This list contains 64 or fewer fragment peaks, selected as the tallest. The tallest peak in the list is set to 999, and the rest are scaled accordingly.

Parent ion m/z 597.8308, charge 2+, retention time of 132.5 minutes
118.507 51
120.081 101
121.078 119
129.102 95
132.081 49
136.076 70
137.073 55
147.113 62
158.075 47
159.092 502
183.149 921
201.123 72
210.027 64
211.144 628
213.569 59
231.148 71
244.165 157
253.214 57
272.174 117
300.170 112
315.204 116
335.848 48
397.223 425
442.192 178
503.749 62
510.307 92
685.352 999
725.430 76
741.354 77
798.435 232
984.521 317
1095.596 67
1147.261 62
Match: PLWLPGSEAPK
Conf.: 99%
Also possible: none in contention
Molecular formula: C57H87N13O15
Error: +2.2 ppm
Explained intensity: 80%
Bonds covered: 6 of 10
Ion assignments:
| m/z | ion |
|---|---|
| 129.102 | y1-H2O |
| 147.113 | y1 |
| 159.092 | W immonium |
| 183.149 | a2 |
| 211.144 | b2 |
| 244.165 | y2 |
| 272.174 | internal LW-CO |
| 300.170 | internal LW |
| 315.204 | y3 |
| 397.223 | b3 |
| 442.192 | internal PGSEA |
| 510.307 | b4 |
| 685.352 | y7 |
| 798.435 | y8 |
| 984.521 | y9 |

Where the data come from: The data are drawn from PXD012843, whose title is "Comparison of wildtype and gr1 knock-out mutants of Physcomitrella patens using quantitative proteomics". Origin (species): Physcomitrium patens. Digestion of the proteins employed trypsin. Instrument: Q Exactive, HCD.